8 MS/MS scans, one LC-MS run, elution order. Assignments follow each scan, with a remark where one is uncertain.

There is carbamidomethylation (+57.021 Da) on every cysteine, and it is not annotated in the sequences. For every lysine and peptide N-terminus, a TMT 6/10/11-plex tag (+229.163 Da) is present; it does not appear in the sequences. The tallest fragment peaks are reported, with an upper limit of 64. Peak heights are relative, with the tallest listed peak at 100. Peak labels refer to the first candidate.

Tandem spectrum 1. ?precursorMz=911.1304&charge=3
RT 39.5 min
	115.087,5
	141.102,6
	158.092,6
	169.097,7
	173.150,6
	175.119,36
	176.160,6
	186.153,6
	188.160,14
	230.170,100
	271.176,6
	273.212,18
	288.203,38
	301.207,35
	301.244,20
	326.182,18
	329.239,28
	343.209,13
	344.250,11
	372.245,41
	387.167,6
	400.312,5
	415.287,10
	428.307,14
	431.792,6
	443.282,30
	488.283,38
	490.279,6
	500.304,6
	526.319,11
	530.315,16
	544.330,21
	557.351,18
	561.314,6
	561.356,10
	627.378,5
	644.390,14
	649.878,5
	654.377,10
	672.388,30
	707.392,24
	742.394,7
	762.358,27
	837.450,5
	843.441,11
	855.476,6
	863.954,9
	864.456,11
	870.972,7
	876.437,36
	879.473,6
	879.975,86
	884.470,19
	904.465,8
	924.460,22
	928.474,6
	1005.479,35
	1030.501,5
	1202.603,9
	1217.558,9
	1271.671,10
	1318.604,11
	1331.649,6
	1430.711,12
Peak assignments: 175.119 [y1 +R], 343.209 [y3 +PA], 490.279 [y4 +F], 561.314 [y5 +A], 876.437 [y7 +PW[+31.9898]], 1005.479 [y8 +E], 1217.558 [y10 +PD], 1318.604 [y11 +T], 924.460 [y14++ +GKD], 1030.501 [y16++ +PD], 301.207 [b1 +A], 372.245 [b2 +A], 443.282 [b3 +A], 544.330 [b4 +T], 672.388 [b5 +Q], 884.470 [b7 +PD], 649.878 [b9++ +GK], 707.392 [b10++ +D], 863.954 [b13++ +TPD], 928.474 [b14++ +E], 158.092 [y1-NH3], 326.182 [y3-NH3], 762.358 [y6-NH3], 526.319 [b4-H2O], 654.377 [b5-H2O], 273.212 [a1], 344.250 [a2], 415.287 [a3], 644.390 [a5], 141.102 [int. PA-CO], 169.097 [int. PA], 387.167 [int. PW[+31.9898]A], 530.315 [int. DGK], 742.394 [int. PDGKD], 843.441 [int. PDGKDT], 230.170 [whole tag], 864.456 [b13++ isotope]
Best hit: AAATQPDGKDTPDEPW[+31.9898]AFPAR (strong)
Modified residues: dioxidation on W16; Mass error: +1.4 ppm; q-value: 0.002; From protein: Staphylococcal nuclease domain-containing protein 1 (Snd1, Q78PY7); Location: 63-83; Precursor neutral mass: 2730.369 Da

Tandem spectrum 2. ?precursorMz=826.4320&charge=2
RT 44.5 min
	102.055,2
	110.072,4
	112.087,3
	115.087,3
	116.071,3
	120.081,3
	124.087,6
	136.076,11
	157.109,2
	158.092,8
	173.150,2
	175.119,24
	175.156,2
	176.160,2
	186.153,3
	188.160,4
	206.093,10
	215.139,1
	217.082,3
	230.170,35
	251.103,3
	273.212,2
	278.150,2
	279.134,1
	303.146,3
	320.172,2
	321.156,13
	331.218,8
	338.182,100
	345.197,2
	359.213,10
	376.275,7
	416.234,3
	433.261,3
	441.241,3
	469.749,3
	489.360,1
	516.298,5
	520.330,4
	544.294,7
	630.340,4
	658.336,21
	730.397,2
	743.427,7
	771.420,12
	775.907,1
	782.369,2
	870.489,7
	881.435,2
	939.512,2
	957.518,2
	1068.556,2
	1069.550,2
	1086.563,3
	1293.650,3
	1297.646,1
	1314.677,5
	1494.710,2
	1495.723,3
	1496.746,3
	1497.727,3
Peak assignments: none
Best hit: unidentified
Precursor neutral mass: 1650.849 Da

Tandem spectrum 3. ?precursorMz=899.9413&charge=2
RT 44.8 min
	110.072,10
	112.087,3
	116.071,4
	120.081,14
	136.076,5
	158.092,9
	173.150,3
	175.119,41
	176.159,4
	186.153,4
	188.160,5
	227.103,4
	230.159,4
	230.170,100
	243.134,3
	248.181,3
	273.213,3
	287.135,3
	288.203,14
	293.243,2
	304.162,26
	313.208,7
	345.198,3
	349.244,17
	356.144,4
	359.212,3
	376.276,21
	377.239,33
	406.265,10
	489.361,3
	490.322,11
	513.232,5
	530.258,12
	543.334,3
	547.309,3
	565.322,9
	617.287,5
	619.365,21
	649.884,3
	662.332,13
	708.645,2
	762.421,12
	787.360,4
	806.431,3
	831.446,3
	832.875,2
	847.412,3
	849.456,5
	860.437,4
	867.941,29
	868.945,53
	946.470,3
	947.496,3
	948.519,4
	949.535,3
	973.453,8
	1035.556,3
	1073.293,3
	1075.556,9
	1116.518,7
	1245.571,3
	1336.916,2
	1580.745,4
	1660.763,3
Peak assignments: 175.119 [y1 +R], 304.162 [y2 +E], 530.258 [y4 +PE], 617.287 [y5 +S], 377.239 [b1 +F], 490.322 [b2 +L], 619.365 [b3 +E], 762.421 [b4 +E[+14.0157]], 849.456 [b5 +S], 948.519 [b6 +V], 1035.556 [b7 +S], 158.092 [y1-NH3], 287.135 [y2-NH3], 513.232 [y4-NH3], 787.360 [y7-CH4SO], 973.453 [y9-CH4SO], 1116.518 [y10-CH4SO], 831.446 [b5-H2O], 349.244 [a1], 867.941 [precursor-CH4SO++], 356.144 [int. PEE], 112.087 [imm R-NH3], 120.081 [imm F], 230.170 [whole tag]
Best hit: FLEE[+14.0157]SVSM[+15.9949]SPEER (strong)
Modified residues: methylation on E4 and oxidation on M8; Mass error: +1.3 ppm; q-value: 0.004; Precursor neutral mass: 1797.868 Da

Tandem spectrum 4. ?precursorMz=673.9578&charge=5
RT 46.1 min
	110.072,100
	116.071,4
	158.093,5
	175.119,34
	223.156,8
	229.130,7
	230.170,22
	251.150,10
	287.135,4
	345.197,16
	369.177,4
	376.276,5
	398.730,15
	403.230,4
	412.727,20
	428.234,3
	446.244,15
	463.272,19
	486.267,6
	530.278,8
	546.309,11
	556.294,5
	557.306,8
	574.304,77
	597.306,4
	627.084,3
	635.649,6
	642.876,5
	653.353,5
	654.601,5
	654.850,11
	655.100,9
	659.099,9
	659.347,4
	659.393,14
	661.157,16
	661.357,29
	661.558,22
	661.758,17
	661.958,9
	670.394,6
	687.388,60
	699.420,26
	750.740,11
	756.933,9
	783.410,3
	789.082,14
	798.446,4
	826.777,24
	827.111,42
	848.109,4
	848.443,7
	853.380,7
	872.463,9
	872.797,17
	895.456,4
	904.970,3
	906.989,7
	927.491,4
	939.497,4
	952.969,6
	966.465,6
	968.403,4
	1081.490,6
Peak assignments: 175.119 [y1 +R], 403.230 [y3 +VE], 848.109 [y20+++], 345.197 [b1 +D], 446.244 [b2 +T], 574.304 [b3 +Q], 687.388 [b4 +L], 412.727 [b5++ +H], 895.456 [b14++], 597.306 [b14+++], 952.969 [b15++ +D], 635.649 [b15+++], 939.497 [b21+++], 158.093 [y1-NH3], 287.135 [y2-NH3], 486.267 [y4-CH4SO], 557.306 [y5-CH4SO], 798.446 [y7-CH4SO], 927.491 [y8-CH4SO], 428.234 [b2-H2O], 556.294 [b3-H2O], 546.309 [a3], 659.393 [a4], 661.157 [precursor-CH4SO^5], 223.156 [int. LH-CO], 251.150 [int. LH], 110.072 [imm H], 230.170 [whole tag], 661.357 [precursor-CH4SO^5 isotope], 661.558 [precursor-CH4SO^5 2nd isotope], 661.758 [precursor-CH4SO^5 3rd isotope], 848.443 [y20+++ isotope]
Best hit: DTQLHLDDALRGQD[-18.0106]DLKEQLAM[+15.9949]VER (very weak) or DTQLHLDD[-18.0106]ALRGQDDLKEQLAM[+15.9949]VER (very weak) or DTQLHLD[-18.0106]DALRGQDDLKEQLAM[+15.9949]VER (very weak)
Localization is not certain.
Precursor neutral mass: 3364.753 Da

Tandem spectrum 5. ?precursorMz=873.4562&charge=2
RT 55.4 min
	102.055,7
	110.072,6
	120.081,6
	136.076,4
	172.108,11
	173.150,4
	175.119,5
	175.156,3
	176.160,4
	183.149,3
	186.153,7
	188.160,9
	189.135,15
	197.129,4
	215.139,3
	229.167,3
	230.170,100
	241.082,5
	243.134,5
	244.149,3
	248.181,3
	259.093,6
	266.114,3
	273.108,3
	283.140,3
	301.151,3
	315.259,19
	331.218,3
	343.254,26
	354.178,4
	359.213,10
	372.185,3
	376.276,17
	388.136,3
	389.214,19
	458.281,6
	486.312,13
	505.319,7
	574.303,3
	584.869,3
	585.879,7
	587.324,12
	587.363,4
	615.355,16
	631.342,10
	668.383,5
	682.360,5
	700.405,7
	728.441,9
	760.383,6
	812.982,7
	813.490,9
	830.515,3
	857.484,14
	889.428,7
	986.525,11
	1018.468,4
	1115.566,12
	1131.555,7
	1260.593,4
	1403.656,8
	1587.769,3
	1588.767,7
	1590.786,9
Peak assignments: 175.119 [y1 +R], 389.214 [y3 +AE[+14.0157]], 631.342 [y5 +IE], 760.383 [y6 +E], 889.428 [y7 +E], 1018.468 [y8 +E], 1131.555 [y9 +L], 1260.593 [y10 +E], 1403.656 [y11 +E[+14.0157]], 343.254 [b1 +I], 486.312 [b2 +E[+14.0157]], 615.355 [b3 +E], 728.441 [b4 +L], 857.484 [b5 +E], 986.525 [b6 +E], 1115.566 [b7 +E], 301.151 [y2-NH3], 372.185 [y3-NH3], 315.259 [a1], 587.363 [a3], 388.136 [int. EEE], 102.055 [imm E], 230.170 [whole tag]
Best hit: IE[+14.0157]ELEEEIEAE[+14.0157]R (moderate) or IE[+14.0157]ELEEEIEAER[+14.0157] (very weak) or IE[+14.0157]ELEEELEAER[+14.0157] (very weak)
Precursor neutral mass: 1744.898 Da

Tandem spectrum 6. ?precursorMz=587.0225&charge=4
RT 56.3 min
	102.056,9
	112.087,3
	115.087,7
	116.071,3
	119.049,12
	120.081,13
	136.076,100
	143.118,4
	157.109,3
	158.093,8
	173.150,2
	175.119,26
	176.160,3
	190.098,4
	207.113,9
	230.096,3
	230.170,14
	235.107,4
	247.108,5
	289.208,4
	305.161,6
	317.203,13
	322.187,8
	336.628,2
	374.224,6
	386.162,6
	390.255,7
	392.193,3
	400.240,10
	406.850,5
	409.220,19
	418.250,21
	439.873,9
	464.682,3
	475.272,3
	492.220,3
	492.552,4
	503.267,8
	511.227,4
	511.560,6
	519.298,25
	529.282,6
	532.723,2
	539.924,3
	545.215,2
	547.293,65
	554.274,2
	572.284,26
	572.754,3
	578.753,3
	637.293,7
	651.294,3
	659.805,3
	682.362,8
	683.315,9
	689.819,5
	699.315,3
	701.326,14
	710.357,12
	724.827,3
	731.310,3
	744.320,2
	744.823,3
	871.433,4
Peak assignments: 175.119 [y1 +R], 322.187 [y2 +F], 409.220 [y3 +S], 572.284 [y4 +Y], 701.326 [y5 +E], 871.433 [y7 +GL], 689.819 [y12++], 317.203 [b1 +S], 418.250 [b2 +T], 547.293 [b3 +E], 710.357 [b4 +Y], 157.109 [y1-H2O], 158.093 [y1-NH3], 305.161 [y2-NH3], 392.193 [y3-NH3], 554.274 [y4-H2O], 683.315 [y5-H2O], 400.240 [b2-H2O], 529.282 [b3-H2O], 289.208 [a1], 390.255 [a2], 519.298 [a3], 682.362 [a4], 207.113 [int. SF-CO], 235.107 [int. SF], 102.056 [imm E], 112.087 [imm R-NH3], 120.081 [imm F], 136.076 [imm Y], 230.170 [whole tag]
Best hit: STEYPCAGLVEGLEYSFR with a calcium ion in place of two protons (+37.947 Da); the site is not settled (strong)
From protein: Titin (Ttn, A2ASS6); Location: 20937-20954; Precursor neutral mass: 2344.061 Da

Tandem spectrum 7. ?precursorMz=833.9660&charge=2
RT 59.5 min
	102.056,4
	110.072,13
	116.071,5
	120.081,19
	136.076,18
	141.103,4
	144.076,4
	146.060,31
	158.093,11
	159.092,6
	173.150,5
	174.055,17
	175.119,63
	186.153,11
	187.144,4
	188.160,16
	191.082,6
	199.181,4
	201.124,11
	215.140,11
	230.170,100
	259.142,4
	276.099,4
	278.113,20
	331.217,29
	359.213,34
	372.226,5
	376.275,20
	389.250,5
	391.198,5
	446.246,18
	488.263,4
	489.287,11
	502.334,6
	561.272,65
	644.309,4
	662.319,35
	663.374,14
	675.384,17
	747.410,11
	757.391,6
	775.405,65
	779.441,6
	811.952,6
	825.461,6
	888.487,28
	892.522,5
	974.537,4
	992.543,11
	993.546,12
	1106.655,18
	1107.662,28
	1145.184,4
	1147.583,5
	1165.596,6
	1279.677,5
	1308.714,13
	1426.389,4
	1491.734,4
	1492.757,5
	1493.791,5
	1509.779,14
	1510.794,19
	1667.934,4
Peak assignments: 175.119 [y1 +R], 389.250 [y3 +LT], 502.334 [y4 +I], 779.441 [y6 +SW[+3.9949]], 892.522 [y7 +L], 1106.655 [y9 +TL], 1308.714 [y11 +SD], 359.213 [b1 +E], 446.246 [b2 +S], 561.272 [b3 +D], 662.319 [b4 +T], 775.405 [b5 +L], 888.487 [b6 +L], 1165.596 [b8 +SW[+3.9949]], 158.093 [y1-NH3], 259.142 [y2-NH3], 372.226 [y3-NH3], 675.384 [y5-NH3], 644.309 [b4-H2O], 757.391 [b5-H2O], 1147.583 [b8-H2O], 331.217 [a1], 747.410 [a5], 187.144 [int. TL-CO], 201.124 [int. LS], 215.140 [int. TL], 278.113 [int. SW[+3.9949]], 391.198 [int. LSW[+3.9949]], 102.056 [imm E], 159.092 [imm W], 230.170 [whole tag]
Best hit: ESDTLLSW[+3.9949]ILTR (strong)
Modified residues: oxidation to kynurenine on W8; Mass error: +2.0 ppm; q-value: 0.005; From protein: C2 domain-containing protein 2 (C2cd2, E9Q3C1); Location: 53-64; Precursor neutral mass: 1665.917 Da

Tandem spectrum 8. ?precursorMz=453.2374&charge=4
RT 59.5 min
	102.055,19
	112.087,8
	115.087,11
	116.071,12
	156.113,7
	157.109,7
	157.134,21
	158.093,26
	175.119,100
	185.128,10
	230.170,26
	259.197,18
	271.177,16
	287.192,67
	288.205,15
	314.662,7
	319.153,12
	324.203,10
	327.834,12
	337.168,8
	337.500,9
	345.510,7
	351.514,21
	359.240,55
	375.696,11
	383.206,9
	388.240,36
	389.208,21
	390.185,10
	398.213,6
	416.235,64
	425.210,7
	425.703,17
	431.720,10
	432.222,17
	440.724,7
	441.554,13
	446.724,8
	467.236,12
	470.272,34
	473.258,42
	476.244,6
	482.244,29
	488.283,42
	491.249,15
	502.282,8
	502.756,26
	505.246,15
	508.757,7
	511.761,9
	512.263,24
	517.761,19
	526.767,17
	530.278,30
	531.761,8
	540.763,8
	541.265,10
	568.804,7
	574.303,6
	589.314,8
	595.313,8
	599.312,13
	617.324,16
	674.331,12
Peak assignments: 175.119 [y1 +R], 288.205 [y2 +I], 359.240 [y3 +A], 488.283 [y4 +E], 512.263 [y9++], 568.804 [y10++ +L], 287.192 [b1 +G], 416.235 [b2 +E], 473.258 [b3 +G], 530.278 [b4 +G], 674.331 [b6 +SG], 157.109 [y1-H2O], 158.093 [y1-NH3], 271.177 [y2-NH3], 470.272 [y4-H2O], 259.197 [a1], 388.240 [a2], 502.282 [a4], 157.134 [int. LA-CO], 185.128 [int. LA], 102.055 [imm E], 112.087 [imm R-NH3], 230.170 [whole tag]
Best hit: GEGGSGLLAAIEEAIR + a calcium ion in place of two protons (+37.947 Da) (site open) (strong)
From protein: Ryanodine receptor 1 (Ryr1, E9PZQ0); Location: 2371-2386; Precursor neutral mass: 1808.920 Da

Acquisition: The sample was sourced from Mus musculus. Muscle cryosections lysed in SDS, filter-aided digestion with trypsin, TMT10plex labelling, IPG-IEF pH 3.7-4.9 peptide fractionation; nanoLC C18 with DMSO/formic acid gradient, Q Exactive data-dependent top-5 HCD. Sample conditions: strain: C57BL/6 background; material: tibialis anterior muscle; health: mixed: healthy and Duchenne muscular dystrophy models; time: 80 weeks of age; multiplexed genotypes: wild type, mdx, mdx52 (3 mice each); fraction: IEF fraction 33. The peptides come from proteins digested with trypsin. Instrument: Q Exactive (fragmentation by HCD).